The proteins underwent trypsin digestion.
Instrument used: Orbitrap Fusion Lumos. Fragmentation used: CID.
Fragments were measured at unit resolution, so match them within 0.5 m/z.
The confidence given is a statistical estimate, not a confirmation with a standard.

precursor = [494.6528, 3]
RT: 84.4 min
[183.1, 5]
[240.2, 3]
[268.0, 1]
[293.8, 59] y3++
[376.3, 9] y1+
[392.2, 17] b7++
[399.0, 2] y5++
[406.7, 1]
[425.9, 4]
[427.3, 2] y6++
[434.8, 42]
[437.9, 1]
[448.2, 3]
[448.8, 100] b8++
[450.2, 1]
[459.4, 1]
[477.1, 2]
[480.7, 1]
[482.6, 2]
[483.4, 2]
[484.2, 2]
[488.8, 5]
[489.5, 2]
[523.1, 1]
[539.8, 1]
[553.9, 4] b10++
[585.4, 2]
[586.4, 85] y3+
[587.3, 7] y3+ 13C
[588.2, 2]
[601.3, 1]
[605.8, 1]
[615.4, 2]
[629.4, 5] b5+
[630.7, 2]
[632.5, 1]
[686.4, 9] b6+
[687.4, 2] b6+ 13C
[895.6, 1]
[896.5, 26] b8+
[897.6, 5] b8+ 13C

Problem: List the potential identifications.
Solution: (tmt)-GTIGAGPIPIK(tmt), probability 99%